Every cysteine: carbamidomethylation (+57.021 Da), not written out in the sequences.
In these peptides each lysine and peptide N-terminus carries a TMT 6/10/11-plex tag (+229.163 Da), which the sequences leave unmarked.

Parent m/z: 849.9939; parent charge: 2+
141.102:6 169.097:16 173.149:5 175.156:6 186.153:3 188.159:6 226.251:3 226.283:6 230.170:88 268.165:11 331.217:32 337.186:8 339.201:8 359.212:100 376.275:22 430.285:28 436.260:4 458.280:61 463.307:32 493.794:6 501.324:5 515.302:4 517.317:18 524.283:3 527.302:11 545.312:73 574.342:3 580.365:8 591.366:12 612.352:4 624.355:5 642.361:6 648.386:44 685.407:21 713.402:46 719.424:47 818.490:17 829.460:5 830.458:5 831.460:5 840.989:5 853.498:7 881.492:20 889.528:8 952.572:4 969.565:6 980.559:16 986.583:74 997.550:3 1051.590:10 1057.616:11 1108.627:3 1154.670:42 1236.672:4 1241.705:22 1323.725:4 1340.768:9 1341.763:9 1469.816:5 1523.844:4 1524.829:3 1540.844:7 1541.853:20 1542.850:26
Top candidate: EVSPAPAVAGQSK
Posterior probability: 99%
Theoretical neutral mass: 1697.9718 Da
Precursor mass error: +0.9 ppm
Cleavages seen: 12 of 12
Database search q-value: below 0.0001
Protein's organism: Homo sapiens
Labelled peaks: 359.212 -> b1; 230.170 -> whole tag; 986.583 -> y8; 545.312 -> b3; 458.280 -> b2; 719.424 -> y5; 713.402 -> b5; 648.386 -> y4; 1154.670 -> y10; 463.307 -> y2; 331.217 -> a1; 430.285 -> a2; 376.275 -> y1; 1241.705 -> y11; 685.407 -> a5; 881.492 -> b7; 517.317 -> a3; 818.490 -> y6; 169.097 -> int PA; 980.559 -> b8; 591.366 -> y3; 527.302 -> b3-18; 1057.616 -> y9; 268.165 -> int PAV; 1051.590 -> b9; 1341.763 -> y12 isotope; 1340.768 -> y12; 889.528 -> y7; 337.186 -> int PAPA; 339.201 -> int APAV; 853.498 -> a7; 493.794 -> y8^2; 642.361 -> b4; 141.102 -> int PA-28; 840.989 -> p-18^2; 624.355 -> b4-18; 1236.672 -> b11; 436.260 -> y7-18^2; 612.352 -> y11-18^2; 524.283 -> int PAVAGQ; 574.342 -> y3-17; 1108.627 -> b10

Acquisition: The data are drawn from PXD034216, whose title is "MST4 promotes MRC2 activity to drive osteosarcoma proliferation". The sample was prepared from Homo sapiens. Conditions of this sample: strain: SaOS-2; material: osteosarcoma cells; tmt mix: MST4 overexpression and empty vector control, three replicates each. Protein digestion was performed with trypsin. Fragmentation: HCD; instrument: Orbitrap Fusion.